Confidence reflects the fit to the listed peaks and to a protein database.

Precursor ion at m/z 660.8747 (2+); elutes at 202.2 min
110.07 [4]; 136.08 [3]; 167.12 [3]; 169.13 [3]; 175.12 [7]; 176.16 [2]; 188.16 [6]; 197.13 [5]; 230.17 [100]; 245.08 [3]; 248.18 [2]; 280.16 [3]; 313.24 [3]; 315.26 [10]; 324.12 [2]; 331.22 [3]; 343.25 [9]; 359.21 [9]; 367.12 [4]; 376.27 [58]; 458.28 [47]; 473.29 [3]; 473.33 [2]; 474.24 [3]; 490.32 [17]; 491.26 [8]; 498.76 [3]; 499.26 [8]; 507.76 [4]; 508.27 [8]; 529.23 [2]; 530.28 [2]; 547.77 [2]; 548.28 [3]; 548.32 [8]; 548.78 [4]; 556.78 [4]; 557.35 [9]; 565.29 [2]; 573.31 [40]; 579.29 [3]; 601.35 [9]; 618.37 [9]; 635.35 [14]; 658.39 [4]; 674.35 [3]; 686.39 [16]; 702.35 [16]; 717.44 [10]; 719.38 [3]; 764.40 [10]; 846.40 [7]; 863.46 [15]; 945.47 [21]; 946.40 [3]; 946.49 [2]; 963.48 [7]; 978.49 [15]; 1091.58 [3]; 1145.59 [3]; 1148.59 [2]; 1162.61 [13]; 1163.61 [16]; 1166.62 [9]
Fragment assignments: [(230.17, "whole tag"), (315.26, "a1"), (343.25, "b1"), (376.27, "y1"), (458.28, "b2"), (473.29, "y2-H2O"), (548.32, "y3"), (557.35, "b3"), (635.35, "y4"), (658.39, "a4"), (686.39, "b4"), (764.40, "y5"), (863.46, "y6"), (945.47, "b7"), (978.49, "y7")]
Assignment: (+229.16)-IDVESGDK(+229.16), 0.95; else (+229.16)-LDVESGDK(+229.16), 0.05
Mass alone cannot separate the I and L versions.
Formula: C51[13C]8H99N11[15N]2O20
Mass error: +0.8 ppm
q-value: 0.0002
Order not shown by the fragments: G6-D7

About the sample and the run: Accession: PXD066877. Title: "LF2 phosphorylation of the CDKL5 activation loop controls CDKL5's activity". Organism: Chlamydomonas reinhardtii. Conditions of this sample: method: TMT 6-plex, Q Exactive Plus. The digest was prepared with trypsin. Fragmentation: HCD.